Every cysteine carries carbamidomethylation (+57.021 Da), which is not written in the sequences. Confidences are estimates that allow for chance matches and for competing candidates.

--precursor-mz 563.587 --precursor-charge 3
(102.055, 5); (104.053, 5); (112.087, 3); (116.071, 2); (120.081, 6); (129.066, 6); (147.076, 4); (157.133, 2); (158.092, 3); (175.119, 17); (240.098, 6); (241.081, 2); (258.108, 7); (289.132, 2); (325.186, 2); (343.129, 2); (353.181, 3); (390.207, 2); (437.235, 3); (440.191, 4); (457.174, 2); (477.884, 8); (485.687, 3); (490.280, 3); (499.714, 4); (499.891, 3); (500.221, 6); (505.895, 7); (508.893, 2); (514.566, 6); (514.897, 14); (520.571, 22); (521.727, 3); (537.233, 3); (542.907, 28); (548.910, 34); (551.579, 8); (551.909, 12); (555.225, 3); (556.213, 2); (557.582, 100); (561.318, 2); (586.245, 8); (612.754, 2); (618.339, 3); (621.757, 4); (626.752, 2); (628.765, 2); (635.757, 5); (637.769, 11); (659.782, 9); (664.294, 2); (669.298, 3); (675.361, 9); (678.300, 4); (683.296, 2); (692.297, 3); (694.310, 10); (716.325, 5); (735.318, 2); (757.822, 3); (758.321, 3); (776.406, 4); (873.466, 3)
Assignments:
102.055 a_1
104.053 Imm-M
112.087 Imm-R-NH3
120.081 Imm-F
129.066 GA internal
158.092 y_1-NH3
175.119 y_1
240.098 b_2-H2O
241.081 b_2-NH3
258.108 b_2
289.132 y_2-NH3
353.181 b_3-H2O
437.235 y_9++
440.191 y_12+++
477.884 y_13+++
490.280 y_4
520.571 y_14+++
557.582 precursor-H2O+++
561.318 y_5
586.245 y_11++
618.339 y_6
659.782 y_12++
675.361 y_7
716.325 y_13++
776.406 y_8
873.466 y_9
Hits:
1) EQIFEMPTGGAAIMR with a calcium ion in place of two protons (+37.947 Da) (unlocalised)	0.90

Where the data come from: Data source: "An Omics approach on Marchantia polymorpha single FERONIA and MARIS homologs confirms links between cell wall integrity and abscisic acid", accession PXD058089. Origin (species): Marchantia polymorpha. The sample: run type: fraction series; material: thallus with rhizoids; pooled conditions: Tak-1, Tak-2, Mpfer-1, Mpmri-1; extract: strong cation exchange fractionation; fraction: SCX fraction 7. The peptides result from digestion with trypsin. Tandem mass spectra were obtained on Q Exactive Plus by means of HCD fragmentation.